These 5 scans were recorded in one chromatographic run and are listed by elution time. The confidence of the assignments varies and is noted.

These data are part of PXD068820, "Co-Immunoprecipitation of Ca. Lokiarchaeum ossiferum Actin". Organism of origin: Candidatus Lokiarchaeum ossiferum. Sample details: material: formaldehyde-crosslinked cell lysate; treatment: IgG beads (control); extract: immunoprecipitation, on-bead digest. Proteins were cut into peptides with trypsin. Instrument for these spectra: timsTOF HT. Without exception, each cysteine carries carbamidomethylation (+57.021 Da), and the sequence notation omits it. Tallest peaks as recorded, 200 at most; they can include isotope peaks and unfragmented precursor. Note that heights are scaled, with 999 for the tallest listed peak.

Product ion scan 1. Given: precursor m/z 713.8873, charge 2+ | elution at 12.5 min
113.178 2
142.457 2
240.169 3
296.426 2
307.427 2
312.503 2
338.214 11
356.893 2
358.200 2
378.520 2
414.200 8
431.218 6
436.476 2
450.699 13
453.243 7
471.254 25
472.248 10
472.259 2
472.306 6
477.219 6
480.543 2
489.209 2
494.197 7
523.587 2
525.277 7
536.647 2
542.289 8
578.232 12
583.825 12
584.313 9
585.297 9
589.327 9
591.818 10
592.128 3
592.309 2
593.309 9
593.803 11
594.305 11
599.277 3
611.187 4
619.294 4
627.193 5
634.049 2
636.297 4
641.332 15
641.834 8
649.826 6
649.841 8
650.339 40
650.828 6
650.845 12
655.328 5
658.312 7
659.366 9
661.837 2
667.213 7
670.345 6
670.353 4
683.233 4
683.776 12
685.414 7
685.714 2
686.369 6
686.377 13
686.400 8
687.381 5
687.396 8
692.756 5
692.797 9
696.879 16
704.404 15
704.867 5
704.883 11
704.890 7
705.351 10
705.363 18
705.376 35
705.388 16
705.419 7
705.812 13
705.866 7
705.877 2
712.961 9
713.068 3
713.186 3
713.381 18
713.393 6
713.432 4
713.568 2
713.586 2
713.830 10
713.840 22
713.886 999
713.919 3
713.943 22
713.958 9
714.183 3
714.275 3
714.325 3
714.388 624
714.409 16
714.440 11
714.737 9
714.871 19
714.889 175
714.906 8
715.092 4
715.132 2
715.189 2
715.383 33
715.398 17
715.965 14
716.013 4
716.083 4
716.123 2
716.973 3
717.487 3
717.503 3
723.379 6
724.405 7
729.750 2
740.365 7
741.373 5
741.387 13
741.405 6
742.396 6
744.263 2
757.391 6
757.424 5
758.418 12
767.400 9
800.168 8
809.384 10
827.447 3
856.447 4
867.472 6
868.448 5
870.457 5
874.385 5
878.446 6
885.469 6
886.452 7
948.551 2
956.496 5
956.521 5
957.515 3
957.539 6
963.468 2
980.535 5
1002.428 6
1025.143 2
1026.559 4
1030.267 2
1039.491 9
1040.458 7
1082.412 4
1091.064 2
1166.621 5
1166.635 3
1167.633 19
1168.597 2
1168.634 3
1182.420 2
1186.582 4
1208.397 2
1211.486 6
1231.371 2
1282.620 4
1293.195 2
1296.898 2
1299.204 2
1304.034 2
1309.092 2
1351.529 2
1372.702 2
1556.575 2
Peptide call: KLNDAQAPK(me)ADNK (0.60); else KLNDAQAPKAD(me)NK (0.30)
Organism: Staphylococcus aureus; Neutral mass: 1425.760 Da
Peak identities (first sequence): {"338.21": "b3-H2O", "414.20": "int(LNDA)", "453.24": "b4-H2O", "471.25": "b4", "472.26": "b4 M+1", "525.28": "b5-NH3", "542.29": "b5", "589.33": "y5", "641.33": "y12-NH3^2", "641.83": "y12-NH3^2 M+1", "649.84": "y12^2", "670.35": "b6", "686.38": "y6", "687.38": "y6 M+1", "704.88": "prec-H2O^2", "705.38": "prec-NH3^2", "713.39": "a7", "713.89": "prec^2", "723.38": "b7-H2O", "741.39": "b7", "742.40": "b7 M+1", "757.42": "y7", "867.47": "y8-H2O", "868.45": "y8-NH3", "885.47": "y8", "956.52": "y9", "980.54": "b9", "1166.62": "b11"}

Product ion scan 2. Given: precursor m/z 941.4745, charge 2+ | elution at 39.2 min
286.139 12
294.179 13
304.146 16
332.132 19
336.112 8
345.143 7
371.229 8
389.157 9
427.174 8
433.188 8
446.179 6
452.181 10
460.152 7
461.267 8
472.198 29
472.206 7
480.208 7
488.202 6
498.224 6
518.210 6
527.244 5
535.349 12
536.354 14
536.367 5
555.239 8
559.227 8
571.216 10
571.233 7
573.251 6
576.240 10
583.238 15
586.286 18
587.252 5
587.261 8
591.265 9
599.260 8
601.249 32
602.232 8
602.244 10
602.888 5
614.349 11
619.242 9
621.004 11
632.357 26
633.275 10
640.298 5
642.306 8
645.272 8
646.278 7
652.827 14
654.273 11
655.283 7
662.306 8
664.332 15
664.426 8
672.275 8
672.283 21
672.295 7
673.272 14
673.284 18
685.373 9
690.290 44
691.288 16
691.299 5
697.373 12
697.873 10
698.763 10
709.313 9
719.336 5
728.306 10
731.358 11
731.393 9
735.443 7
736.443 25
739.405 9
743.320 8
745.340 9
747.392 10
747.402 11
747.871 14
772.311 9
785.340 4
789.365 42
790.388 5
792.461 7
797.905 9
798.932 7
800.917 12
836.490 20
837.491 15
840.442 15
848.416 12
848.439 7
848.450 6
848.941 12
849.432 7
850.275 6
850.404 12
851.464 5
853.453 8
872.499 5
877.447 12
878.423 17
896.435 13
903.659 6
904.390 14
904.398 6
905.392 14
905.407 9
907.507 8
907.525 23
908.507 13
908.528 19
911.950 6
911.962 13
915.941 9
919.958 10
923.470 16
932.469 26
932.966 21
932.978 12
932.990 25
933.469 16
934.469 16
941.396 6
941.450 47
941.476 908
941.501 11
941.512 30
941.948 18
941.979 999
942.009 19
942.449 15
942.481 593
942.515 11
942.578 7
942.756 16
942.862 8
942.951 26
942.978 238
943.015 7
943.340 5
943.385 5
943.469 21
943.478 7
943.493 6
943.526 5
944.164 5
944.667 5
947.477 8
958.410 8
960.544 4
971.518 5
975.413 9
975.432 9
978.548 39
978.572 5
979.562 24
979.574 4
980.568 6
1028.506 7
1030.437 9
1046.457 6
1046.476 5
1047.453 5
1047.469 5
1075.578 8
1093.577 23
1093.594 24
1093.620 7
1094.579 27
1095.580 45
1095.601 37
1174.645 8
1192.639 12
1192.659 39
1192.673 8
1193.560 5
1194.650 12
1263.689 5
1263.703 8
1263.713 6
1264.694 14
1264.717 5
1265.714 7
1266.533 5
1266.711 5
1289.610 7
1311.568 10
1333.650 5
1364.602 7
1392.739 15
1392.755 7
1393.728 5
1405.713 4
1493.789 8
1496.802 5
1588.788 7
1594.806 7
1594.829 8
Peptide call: GETTTEAVDAATAEK(me)VFK (0.50); else GETTTEAVDAATAE(me)KVFK (0.35)
Organism: Streptococcus sp.; Neutral mass: 1880.934 Da
Peak identities (first sequence): {"286.14": "int(AVD)", "294.18": "y2", "371.23": "int(EK(me)V)", "472.20": "b5-H2O", "601.25": "b6-H2O", "632.36": "y12^2", "672.28": "b7-H2O", "673.28": "b7-H2O M+1", "690.29": "b7", "691.29": "b7 M+1", "691.30": "b7 M+1", "735.44": "y6", "747.39": "y14^2", "789.37": "b8", "797.91": "y15^2", "836.49": "y7", "837.49": "y7 M+1", "848.45": "y16^2", "904.39": "b9", "905.39": "b9 M+1", "907.53": "y8", "908.53": "y8 M+1", "932.47": "prec-H2O^2", "932.97": "prec-H2O^2 M+1", "932.98": "prec-H2O^2 M+1", "933.47": "prec-H2O^2 M+2", "941.48": "prec^2", "960.54": "y9-H2O", "975.43": "b10", "978.55": "y9", "1046.46": "b11", "1047.45": "b11 M+1", "1047.47": "b11 M+1", "1075.58": "y10-H2O", "1093.59": "y10", "1174.65": "y11-H2O", "1192.66": "y11", "1263.70": "y12", "1264.72": "y12 M+1", "1265.71": "y12 M+2", "1266.71": "y12 M+3", "1392.74": "y13", "1493.79": "y14", "1588.79": "b16", "1594.83": "y15"}

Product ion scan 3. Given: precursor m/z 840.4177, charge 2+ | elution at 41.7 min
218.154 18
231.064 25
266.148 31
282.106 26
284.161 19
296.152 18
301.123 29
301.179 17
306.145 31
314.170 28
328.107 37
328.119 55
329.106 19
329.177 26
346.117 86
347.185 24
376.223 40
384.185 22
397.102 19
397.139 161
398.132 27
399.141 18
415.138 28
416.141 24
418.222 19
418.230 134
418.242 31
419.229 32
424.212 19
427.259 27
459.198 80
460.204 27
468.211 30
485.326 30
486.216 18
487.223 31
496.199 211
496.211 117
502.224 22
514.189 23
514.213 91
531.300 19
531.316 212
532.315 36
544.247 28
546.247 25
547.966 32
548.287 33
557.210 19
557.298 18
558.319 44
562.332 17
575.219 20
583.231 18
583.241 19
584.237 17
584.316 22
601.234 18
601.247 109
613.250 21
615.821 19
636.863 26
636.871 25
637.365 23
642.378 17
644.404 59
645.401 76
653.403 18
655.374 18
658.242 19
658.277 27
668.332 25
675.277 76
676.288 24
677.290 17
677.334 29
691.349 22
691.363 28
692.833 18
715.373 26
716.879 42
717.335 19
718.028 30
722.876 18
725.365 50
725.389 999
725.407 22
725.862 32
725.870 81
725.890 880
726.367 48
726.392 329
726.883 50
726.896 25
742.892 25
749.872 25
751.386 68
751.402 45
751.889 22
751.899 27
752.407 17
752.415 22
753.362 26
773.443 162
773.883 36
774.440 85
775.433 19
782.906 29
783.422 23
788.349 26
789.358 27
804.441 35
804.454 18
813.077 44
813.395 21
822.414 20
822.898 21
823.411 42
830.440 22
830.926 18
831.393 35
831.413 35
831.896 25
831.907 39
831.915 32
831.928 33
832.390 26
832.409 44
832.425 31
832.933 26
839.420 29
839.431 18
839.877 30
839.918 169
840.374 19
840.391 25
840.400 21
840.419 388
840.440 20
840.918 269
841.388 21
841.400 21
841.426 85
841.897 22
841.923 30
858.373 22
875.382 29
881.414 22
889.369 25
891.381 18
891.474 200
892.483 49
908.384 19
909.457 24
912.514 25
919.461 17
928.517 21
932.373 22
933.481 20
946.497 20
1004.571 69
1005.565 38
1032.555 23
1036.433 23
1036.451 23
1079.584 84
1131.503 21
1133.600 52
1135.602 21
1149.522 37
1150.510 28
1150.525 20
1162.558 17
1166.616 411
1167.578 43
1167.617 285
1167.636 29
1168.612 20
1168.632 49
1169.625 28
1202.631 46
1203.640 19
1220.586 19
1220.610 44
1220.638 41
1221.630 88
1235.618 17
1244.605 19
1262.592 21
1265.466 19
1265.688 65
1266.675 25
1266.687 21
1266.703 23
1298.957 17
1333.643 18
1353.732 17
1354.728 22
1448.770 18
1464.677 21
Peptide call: CANISEISLESVQTK at M+1 (0.99)
Chemical formula: C69H119N19O27S; Cleavages seen: 8 of 14; Organism: Candidatus Lokiarchaeum; Neutral mass: 1678.821 Da (M+1 peak)
Peak identities: {"328.11": "b3-H2O", "346.12": "b3", "376.22": "y3", "459.20": "b4", "460.20": "b4 M+1", "658.24": "b6-NH3", "675.28": "b6", "691.36": "y6", "715.37": "y13-H2O^2", "751.39": "y14-NH3^2", "751.89": "y14-NH3^2 M+1", "788.35": "b7", "789.36": "b7 M+1", "804.44": "y7", "830.93": "prec-H2O^2", "831.41": "prec-NH3^2", "831.92": "prec-NH3^2 M+1", "839.92": "prec^2", "858.37": "b8-NH3", "875.38": "b8", "891.47": "y8", "892.48": "y8 M+1", "1004.57": "y9", "1133.60": "y10", "1202.63": "y11-H2O", "1203.64": "y11-H2O M+1", "1220.64": "y11"}

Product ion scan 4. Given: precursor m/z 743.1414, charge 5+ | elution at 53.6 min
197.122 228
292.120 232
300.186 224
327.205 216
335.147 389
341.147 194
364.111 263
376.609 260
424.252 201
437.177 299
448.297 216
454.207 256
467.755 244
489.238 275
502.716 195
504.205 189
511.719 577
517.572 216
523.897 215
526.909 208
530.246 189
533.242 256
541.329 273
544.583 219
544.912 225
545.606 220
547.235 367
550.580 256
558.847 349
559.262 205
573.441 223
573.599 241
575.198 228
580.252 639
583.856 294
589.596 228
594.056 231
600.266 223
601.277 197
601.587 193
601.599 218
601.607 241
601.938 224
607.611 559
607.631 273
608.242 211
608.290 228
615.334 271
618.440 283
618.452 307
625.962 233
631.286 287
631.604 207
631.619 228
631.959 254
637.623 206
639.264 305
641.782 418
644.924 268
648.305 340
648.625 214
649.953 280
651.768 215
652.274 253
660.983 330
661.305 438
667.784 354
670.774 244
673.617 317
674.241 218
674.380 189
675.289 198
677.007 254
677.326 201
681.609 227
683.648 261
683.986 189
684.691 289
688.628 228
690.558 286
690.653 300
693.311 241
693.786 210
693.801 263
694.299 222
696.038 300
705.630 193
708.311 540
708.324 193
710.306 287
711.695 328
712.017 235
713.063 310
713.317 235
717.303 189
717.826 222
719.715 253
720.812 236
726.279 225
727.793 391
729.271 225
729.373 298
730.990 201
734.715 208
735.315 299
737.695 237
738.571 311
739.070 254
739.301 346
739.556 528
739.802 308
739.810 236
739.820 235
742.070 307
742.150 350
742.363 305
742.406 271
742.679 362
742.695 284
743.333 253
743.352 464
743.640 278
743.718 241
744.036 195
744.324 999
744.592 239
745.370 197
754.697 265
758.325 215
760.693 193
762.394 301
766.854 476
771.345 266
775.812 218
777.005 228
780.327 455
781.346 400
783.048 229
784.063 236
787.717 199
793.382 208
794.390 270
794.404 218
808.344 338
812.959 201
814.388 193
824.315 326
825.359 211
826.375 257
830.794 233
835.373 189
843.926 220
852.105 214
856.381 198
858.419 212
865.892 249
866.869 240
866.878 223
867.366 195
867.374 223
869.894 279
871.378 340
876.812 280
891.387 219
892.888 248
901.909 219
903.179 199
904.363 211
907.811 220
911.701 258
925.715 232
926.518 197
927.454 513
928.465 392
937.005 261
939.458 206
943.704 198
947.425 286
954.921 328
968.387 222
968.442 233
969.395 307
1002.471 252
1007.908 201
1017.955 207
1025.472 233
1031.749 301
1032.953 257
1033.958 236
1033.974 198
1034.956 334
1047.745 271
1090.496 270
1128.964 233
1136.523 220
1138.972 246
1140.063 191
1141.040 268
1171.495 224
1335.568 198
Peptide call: not identified
Neutral mass: 3710.671 Da

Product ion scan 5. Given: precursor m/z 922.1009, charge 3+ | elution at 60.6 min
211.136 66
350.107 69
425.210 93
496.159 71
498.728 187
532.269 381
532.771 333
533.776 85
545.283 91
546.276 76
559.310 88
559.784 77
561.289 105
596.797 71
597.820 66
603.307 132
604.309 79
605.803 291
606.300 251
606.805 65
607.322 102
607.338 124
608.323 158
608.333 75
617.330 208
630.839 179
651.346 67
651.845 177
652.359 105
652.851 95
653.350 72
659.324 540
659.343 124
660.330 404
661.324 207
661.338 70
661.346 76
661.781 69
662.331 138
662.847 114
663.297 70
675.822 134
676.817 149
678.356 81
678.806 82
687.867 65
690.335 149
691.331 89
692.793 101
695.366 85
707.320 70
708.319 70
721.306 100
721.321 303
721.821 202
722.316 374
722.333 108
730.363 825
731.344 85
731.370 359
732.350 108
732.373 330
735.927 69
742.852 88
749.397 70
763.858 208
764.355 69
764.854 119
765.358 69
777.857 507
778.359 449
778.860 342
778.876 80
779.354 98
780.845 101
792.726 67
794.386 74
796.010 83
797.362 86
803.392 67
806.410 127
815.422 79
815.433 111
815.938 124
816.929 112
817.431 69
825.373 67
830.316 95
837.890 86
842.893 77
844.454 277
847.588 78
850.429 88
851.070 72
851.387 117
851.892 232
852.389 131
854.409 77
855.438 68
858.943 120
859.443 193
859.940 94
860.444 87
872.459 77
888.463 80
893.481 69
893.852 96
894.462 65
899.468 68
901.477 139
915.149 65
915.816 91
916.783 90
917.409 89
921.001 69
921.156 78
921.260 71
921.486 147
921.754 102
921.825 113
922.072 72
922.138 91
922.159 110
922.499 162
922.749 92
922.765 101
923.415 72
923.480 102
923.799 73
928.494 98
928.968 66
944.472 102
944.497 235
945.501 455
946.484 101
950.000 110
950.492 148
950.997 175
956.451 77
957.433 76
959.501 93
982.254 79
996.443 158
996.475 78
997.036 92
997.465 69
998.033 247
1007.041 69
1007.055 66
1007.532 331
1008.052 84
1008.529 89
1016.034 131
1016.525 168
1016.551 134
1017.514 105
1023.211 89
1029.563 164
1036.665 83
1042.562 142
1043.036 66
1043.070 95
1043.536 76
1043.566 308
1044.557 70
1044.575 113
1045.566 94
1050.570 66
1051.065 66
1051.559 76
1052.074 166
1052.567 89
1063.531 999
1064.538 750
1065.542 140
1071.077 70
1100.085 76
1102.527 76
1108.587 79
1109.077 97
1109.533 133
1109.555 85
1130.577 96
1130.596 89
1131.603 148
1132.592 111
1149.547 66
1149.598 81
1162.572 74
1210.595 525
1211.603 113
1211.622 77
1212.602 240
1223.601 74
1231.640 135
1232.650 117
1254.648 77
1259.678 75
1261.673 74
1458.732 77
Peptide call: no reliable match
Neutral mass: 2763.281 Da